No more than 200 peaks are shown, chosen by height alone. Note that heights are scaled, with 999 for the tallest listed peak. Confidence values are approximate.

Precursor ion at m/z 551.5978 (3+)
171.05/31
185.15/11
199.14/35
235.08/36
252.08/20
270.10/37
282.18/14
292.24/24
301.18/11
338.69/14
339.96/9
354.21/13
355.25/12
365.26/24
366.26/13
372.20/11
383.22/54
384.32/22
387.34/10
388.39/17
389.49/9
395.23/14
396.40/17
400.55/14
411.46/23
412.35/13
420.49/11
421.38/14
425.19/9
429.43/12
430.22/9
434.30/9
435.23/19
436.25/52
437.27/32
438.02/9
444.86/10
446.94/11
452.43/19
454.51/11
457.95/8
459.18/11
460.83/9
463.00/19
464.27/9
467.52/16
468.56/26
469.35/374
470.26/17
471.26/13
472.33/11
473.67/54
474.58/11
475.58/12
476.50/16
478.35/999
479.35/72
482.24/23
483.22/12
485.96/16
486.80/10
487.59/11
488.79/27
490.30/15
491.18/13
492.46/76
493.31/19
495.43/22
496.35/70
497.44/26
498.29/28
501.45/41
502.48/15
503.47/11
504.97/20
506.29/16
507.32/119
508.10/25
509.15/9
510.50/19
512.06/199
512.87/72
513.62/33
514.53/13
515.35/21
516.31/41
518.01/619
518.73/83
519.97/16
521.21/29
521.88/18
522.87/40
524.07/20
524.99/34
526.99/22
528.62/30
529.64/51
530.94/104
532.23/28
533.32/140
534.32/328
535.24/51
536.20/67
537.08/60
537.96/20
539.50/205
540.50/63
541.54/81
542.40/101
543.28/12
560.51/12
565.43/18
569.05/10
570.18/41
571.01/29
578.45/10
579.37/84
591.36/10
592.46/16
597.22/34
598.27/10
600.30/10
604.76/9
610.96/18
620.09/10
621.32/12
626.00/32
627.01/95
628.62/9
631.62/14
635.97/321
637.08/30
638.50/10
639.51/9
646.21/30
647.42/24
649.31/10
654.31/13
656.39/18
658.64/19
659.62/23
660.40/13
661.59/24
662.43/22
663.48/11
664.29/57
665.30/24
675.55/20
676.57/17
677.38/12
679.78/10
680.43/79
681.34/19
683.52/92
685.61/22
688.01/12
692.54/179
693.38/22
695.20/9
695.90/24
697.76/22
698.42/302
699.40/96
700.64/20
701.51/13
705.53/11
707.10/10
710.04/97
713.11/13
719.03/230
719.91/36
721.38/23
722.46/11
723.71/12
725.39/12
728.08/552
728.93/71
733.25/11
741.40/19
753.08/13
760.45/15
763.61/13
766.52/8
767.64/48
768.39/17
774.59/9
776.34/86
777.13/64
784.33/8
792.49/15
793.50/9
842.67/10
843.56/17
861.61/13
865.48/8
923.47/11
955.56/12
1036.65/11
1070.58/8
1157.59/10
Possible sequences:
  TPALISDYKEYHTD (confidence 99%)
Monoisotopic mass: 1651.7730 Da
Precursor error: -0.8 ppm
Intensity explained: 52%
Cleavages seen: 9 of 13
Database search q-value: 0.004
Protein match: DNA topoisomerase 2-beta (TOP2B, Q02880)
Location: 971-984
Protein's organism: Homo sapiens
Order not fixed by the main ion series: S6-D7, Y8-K9, E10-H12
Annotation: b2 at 199.14, y2 at 235.08, b3 at 270.10, b4-H2O at 365.26, b4 at 383.22, y7-H2O²⁺ at 469.35, y7²⁺ at 478.35, b9²⁺ at 495.43, b5 at 496.35, b5 13C at 497.44, b13³⁺ at 507.32, y13-H2O³⁺ at 512.06, y13³⁺ at 518.01, y9²⁺ at 579.37, y10-H2O²⁺ at 627.01, y10²⁺ at 635.97, y5-H2O at 646.21, y5 at 664.29, y5 13C at 665.30, y11-H2O²⁺ at 683.52, y11²⁺ at 692.54, b7 at 698.42, b7 13C at 699.40, b12²⁺ at 710.04, y12-H2O²⁺ at 719.03, y12²⁺ at 728.08, y13²⁺ at 776.34

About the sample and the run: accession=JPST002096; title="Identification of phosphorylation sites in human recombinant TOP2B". Source organism: Homo sapiens. The sample: strain: HEK293 (protein source); material: recombinant deubiquitinated TOP2B protein, gel band; treatment: none (ERK storage buffer); method: nano C18 LC-MS/MS, LTQ-Orbitrap Velos Pro, CID top-10. The enzyme used for digestion was trypsin. Fragment ions were generated by CID. Fragments were measured at unit resolution, so match them within 0.5 m/z.